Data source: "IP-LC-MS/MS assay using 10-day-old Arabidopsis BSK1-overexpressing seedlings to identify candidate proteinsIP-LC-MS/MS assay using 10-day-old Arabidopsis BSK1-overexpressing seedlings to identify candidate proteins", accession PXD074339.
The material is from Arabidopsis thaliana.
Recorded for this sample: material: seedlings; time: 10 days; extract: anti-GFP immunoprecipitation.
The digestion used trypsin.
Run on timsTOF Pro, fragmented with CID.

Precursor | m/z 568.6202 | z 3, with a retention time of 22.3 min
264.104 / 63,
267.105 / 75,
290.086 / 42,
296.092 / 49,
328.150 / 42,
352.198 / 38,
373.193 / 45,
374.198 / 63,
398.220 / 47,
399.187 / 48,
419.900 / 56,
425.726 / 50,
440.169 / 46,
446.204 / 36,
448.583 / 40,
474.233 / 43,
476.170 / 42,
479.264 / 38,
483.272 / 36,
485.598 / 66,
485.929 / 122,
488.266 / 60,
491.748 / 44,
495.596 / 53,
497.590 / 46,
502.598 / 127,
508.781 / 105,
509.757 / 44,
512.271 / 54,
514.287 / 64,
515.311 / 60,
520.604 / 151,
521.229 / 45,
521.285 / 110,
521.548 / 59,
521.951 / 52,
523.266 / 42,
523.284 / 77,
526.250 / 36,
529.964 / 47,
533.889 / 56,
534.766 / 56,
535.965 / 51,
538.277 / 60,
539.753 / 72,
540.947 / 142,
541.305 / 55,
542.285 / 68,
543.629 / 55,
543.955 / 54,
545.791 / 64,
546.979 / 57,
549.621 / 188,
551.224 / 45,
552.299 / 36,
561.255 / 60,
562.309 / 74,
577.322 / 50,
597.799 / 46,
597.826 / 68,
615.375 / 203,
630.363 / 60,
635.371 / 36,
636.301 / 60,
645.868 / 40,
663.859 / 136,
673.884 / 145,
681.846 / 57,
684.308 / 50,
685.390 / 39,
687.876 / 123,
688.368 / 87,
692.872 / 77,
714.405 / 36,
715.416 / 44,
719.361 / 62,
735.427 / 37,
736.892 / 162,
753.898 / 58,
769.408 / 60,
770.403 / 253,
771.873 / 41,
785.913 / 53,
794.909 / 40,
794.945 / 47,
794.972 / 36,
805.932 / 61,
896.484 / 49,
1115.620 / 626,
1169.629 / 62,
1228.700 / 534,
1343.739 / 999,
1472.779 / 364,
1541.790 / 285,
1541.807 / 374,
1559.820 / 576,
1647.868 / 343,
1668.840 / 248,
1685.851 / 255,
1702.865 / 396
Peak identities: y7++ at 508.781, y8 +V at 1115.620, y9 +L at 1228.700, y10 +D at 1343.739, y11 +E at 1472.779, y11++ at 736.892, y12 +S at 1559.820, y13+++ +S at 549.621, b5 at 476.170, y10-NH3++ at 663.859, y12-H2O at 1541.790
Suggested sequence: GSSEDLVNKQWERR [90%]
Modifications: none
Chemical formula: C71H114N24O25
Monoisotopic mass: 1702.8387 Da
Share of listed intensity explained: 37%
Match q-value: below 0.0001
Neutral mass: 1702.839 Da
Order not shown by the fragments: N8-R14